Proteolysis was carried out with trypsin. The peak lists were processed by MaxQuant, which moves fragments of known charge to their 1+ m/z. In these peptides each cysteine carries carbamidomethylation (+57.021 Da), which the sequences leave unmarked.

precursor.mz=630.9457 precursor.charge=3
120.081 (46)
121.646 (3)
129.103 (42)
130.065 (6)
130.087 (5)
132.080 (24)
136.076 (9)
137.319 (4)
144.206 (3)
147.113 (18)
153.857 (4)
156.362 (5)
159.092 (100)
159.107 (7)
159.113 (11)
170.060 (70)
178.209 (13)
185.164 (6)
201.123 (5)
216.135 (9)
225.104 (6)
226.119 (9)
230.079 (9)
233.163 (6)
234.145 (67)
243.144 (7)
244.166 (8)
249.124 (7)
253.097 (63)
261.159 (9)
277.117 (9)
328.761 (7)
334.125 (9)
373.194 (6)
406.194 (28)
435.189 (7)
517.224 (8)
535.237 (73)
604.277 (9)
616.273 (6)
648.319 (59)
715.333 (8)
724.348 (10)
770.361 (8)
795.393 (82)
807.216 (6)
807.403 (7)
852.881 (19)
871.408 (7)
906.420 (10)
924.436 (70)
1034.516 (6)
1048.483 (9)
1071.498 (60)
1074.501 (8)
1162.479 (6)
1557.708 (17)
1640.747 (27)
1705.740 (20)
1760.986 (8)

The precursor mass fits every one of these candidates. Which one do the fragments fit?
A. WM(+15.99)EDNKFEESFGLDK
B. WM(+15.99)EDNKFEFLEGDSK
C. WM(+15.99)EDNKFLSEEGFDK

Option B: WM(+15.99)EDNKFEFLEGDSK. How many b and y ions match? 7 for A, 11 for B and 6 for C.

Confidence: 0.99
Identified fragments:
m/z 120.081: F immonium
m/z 129.103: y(1)-H2O
m/z 130.087: y(1)-NH3
m/z 147.113: y(1)
m/z 159.092: W immonium
m/z 216.135: y(2)-H2O
m/z 230.079: int DN
m/z 233.163: int FL-CO
m/z 234.145: y(2)
m/z 243.144: int NK
m/z 249.124: int FE-CO
m/z 261.159: int FL
m/z 277.117: int FE
m/z 334.125: b(2)
m/z 406.194: y(4)
m/z 517.224: y(5)-H2O
m/z 535.237: y(5)
m/z 648.319: y(6)
m/z 770.361: y(13)-H2O^2
m/z 795.393: y(7)
m/z 852.881: y(14)^2
m/z 906.420: y(8)-H2O
m/z 924.436: y(8)
m/z 1071.498: y(9)
m/z 1557.708: y(13)
m/z 1640.747: y(14)-CH4SO